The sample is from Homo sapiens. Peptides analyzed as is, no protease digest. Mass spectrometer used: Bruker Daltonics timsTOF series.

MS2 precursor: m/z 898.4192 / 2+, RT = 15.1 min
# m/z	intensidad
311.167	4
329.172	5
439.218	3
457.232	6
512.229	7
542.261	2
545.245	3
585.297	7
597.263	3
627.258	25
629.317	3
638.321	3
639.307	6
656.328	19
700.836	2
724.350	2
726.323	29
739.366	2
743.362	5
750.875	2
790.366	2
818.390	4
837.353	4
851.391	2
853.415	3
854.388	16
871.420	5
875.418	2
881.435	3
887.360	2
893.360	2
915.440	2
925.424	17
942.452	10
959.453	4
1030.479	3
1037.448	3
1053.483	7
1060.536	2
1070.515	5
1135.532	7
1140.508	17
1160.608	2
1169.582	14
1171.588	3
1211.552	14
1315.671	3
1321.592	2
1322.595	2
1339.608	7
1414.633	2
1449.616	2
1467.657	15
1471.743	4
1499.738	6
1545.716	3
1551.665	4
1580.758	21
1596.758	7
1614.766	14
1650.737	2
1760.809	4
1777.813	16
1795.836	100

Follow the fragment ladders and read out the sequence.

A neutral mass of 1794.824 Da follows from the precursor at m/z 898.4192 with charge 2+.

y ions: C-terminus first, starting mass water plus a proton (19.018):
y 512.229: +493.211 = an unresolved gap
y 627.258: +115.029 = D
y 726.323: +99.065 = V
y 854.388: +128.065 = Q
y 925.424: +71.036 = A
y 1053.483: +128.059 = Q
y 1140.508: +87.025 = S
y 1211.552: +71.044 = A
y 1339.608: +128.056 = Q
y 1467.657: +128.049 = Q
y 1580.758: +113.101 = L/I
Taking the last y ion from MH+ leaves 215.07 = maybe N + T, or Q + S; order not shown

b ions read from the N-terminal end; the starting point is a proton (1.007):
b 329.172: +328.165 = an unresolved gap
b 457.232: +128.060 = Q
b 585.297: +128.065 = Q
b 656.328: +71.031 = A
b 743.362: +87.034 = S
b 871.420: +128.058 = Q
b 942.452: +71.032 = A
b 1070.515: +128.063 = Q
b 1169.582: +99.067 = V
b 1499.738: +330.156 = an unresolved gap
b 1614.766: +115.028 = D
What remains between the final b ion and the whole peptide (MH+, less water)? 163.05 = Y

Between the cleavages of b 1499.738 and y 512.229, by the precursor mass: 215.13 = maybe K + S; order not shown

Partial sequence: [gap 215.07]LQQASQAQVD[gap 215.13]DY. Read L as L or I.

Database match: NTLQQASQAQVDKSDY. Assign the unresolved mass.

- NT: calculated 215.091, observed 215.07
- KS: calculated 215.127, observed 215.13
The whole peptide comes to 1794.838 Da, against 1794.824 measured.

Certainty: confident
What each peak is:
b3-H2O: 311.167
b3: 329.172
b4-H2O: 439.218
b4: 457.232
y4: 512.229
b5: 585.297
y11-H2O²⁺: 597.263
y5: 627.258
b6-H2O: 638.321
b6-NH3: 639.307
b6: 656.328
y6: 726.323
b7: 743.362
y7-NH3: 837.353
b8-H2O: 853.415
y7: 854.388
b8: 871.420
y8: 925.424
b9: 942.452
y9: 1053.483
b10: 1070.515
y10: 1140.508
b11: 1169.582
y11: 1211.552
y12-H2O: 1321.592
y12-NH3: 1322.595
y12: 1339.608
y13-H2O: 1449.616
y13: 1467.657
a14: 1471.743
b14: 1499.738
y14: 1580.758
b15-H2O: 1596.758
b15: 1614.766
precursor: 1795.836